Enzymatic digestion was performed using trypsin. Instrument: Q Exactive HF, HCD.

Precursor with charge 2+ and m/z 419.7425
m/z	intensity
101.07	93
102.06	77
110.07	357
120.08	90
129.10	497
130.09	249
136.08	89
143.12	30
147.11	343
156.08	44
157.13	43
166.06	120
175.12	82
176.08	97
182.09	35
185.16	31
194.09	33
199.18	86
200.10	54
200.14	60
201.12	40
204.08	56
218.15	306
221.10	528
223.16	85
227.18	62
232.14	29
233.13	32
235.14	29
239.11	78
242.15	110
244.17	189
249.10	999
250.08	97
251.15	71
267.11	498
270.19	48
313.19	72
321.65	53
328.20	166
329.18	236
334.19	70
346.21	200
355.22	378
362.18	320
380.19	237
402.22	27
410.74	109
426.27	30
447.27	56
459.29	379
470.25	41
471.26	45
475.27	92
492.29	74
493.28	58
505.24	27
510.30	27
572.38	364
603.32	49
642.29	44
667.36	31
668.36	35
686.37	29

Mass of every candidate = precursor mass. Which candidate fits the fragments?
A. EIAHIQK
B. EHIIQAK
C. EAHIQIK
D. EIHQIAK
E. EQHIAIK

Candidate B. The b and y ions that match come to 2 for A, 9 for B, 2 for C, 5 for D and 2 for E.

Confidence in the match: 99%
Explained peaks:
101.07 imm. Q
102.06 a1+
110.07 imm. H
129.10 y1-H2O+
130.09 y1-NH3+
147.11 y1+
199.18 internal II-CO
200.10 internal QA
200.14 y2-H2O+
201.12 y2-NH3+
218.15 y2+
223.16 internal HI-CO
227.18 internal II
239.11 a2+
242.15 internal IQ
249.10 b2-H2O+
251.15 internal HI
267.11 b2+
313.19 internal IQA
328.20 y3-H2O+
329.18 y3-NH3+
346.21 y3+
355.22 y6++
362.18 b3-H2O+
380.19 b3+
410.74 p-H2O++
426.27 internal IIQA
459.29 y4+
475.27 b4-H2O+
492.29 internal HIIQ
493.28 b4+
572.38 y5+
603.32 b5-H2O+